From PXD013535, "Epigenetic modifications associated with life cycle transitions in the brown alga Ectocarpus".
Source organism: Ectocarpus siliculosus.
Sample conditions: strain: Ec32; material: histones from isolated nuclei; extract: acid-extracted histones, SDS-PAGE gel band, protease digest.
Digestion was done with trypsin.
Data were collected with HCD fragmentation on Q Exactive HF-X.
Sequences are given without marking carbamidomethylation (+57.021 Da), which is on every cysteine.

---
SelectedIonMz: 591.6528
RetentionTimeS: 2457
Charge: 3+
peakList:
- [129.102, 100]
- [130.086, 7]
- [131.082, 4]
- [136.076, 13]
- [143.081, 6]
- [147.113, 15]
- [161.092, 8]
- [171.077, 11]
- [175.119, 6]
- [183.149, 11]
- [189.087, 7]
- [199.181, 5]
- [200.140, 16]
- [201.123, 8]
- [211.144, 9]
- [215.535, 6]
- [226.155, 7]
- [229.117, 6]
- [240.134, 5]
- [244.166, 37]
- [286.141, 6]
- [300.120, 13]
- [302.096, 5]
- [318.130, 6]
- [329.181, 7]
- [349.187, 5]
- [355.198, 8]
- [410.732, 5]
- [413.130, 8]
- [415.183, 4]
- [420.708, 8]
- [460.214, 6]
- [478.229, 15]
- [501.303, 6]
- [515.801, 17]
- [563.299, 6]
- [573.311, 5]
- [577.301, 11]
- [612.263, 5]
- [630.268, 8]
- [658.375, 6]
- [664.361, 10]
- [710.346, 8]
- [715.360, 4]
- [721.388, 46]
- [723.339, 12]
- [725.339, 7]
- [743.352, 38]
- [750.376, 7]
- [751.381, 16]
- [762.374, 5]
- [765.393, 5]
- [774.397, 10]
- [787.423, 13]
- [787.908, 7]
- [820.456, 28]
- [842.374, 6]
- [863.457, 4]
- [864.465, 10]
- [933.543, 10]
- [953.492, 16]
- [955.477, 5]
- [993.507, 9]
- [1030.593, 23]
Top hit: AKEEGDLPLVGYKEPK
P(correct): 0.99
PTMs: none; Formula: C80H129N19O26; Matched intensity: 69%; Cleavages seen: 11 of 15; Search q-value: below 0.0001; Source protein: 6-phosphogluconate dehydrogenase, decarboxylating (Esi_0159_0020, D7FLC9); Position in protein: 54-69; Species: Ectocarpus siliculosus; Order not shown by the fragments: A1-K2, E4-D6, K13-E14
Assigned peaks: 129.102 (y(1)-H2O), 130.086 (y(1)-NH3), 136.076 (Imm-Y), 147.113 (y(1)), 183.149 (internal-LP-CO), 200.140 (b(2)), 201.123 (internal-DL-CO), 211.144 (internal-LP), 226.155 (y(2)-H2O), 229.117 (internal-DL), 244.166 (y(2)), 286.141 (internal-GDL), 302.096 (internal-EGD), 329.181 (b(3)), 349.187 (internal-GYK), 355.198 (y(3)-H2O), 410.732 (y(7) 2+), 415.183 (internal-EGDL), 420.708 (b(8) 2+), 478.229 (internal-GYKE), 501.303 (y(4)), 515.801 (y(9) 2+), 612.263 (b(6)-H2O), 630.268 (b(6)), 664.361 (y(5)), 715.360 (a(7)), 721.388 (y(6)), 725.339 (b(7)-H2O), 743.352 (b(7)), 765.393 (b(14) 2+), 820.456 (y(7)), 933.543 (y(8)), 953.492 (b(9)), 1030.593 (y(9))